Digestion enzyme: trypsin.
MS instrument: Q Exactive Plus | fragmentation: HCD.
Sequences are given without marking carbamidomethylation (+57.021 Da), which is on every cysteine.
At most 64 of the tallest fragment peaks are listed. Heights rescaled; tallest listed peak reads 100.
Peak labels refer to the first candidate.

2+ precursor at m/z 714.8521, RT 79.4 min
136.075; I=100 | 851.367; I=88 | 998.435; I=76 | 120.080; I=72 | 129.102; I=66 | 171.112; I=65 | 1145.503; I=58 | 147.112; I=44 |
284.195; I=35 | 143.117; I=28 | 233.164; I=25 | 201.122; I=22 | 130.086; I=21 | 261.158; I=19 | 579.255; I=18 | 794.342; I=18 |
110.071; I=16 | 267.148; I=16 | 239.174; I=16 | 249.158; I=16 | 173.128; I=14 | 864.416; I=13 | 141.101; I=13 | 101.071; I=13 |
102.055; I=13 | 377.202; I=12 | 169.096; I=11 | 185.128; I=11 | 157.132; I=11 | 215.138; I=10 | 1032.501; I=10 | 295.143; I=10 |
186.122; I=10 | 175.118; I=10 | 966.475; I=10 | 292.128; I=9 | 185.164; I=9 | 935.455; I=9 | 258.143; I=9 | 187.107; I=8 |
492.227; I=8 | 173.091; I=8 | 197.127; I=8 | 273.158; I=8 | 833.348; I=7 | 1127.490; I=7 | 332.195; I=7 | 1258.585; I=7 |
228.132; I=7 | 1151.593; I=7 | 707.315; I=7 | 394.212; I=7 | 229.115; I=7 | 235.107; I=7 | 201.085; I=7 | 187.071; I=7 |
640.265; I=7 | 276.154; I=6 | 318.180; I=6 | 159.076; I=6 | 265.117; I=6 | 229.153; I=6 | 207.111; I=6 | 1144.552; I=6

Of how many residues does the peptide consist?
13 amino acid residues.

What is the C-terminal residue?
It is lysine (K).

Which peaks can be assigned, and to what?
147.112 → y1 +K
276.154 → y2 +E
377.202 → y3 +T
492.227 → y4 +D
579.255 → y5 +S
707.315 → y6 +Q
794.342 → y7 +S
851.367 → y8 +G
998.435 → y9 +F
1145.503 → y10 +F
1258.585 → y11 +I
171.112 → b2 +VA
284.195 → b3 +I
129.102 → y1-H2O
130.086 → y1-NH3
258.143 → y2-H2O
1127.490 → y10-H2O
143.117 → a2
157.132 → int(AI-CO)
185.128 → int(AI)
233.164 → int(IF-CO)
261.158 → int(IF)
267.148 → int(FF-CO)
292.128 → int(FGS)
295.143 → int(FF)
332.195 → int(AIF)
101.071 → immonium Q
102.055 → immonium E
120.080 → immonium F

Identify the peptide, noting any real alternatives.
1) VAIFFGSQSDTEK 99%

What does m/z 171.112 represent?
The signal at m/z 171.112 is annotated b2: the first 2 residues (VA), charge 1+.